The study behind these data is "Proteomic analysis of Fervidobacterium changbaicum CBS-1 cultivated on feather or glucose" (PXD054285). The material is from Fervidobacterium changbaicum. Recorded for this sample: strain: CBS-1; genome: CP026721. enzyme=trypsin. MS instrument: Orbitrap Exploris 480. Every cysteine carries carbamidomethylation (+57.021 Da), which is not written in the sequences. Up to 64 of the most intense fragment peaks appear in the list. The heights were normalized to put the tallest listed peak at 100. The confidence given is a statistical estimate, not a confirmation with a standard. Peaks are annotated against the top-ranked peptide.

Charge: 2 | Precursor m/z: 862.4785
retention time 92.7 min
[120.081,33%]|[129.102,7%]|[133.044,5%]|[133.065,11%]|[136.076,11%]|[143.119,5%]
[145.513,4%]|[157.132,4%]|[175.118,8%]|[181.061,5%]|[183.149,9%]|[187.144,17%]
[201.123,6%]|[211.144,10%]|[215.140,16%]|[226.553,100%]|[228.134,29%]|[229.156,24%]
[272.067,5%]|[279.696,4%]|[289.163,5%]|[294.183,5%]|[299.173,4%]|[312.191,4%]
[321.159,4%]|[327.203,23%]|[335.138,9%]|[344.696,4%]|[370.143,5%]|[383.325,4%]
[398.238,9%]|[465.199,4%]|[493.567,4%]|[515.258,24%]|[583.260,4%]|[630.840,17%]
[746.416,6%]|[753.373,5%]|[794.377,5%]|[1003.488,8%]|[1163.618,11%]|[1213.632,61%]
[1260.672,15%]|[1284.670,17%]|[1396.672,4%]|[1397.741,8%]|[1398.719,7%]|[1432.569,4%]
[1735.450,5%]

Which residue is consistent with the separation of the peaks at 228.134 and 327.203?
Spacing 99.069 -> valine (V), residue mass 99.068.

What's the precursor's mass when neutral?
1722.942 Da, obtained as 2 × (m/z − 1.00728).

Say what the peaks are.
120.081 is immonium F | 175.118 is y1 | 228.134 is b2 | 289.163 is y2 | 327.203 is b3 | 398.238 is internal NVLA | 515.258 is y4 | 1003.488 is y9 | 1213.632 is y11 | 1284.670 is y12 | 1397.741 is y13

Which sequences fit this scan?
LNVLAPLGNAFVPENR
Confidence in the match: 99%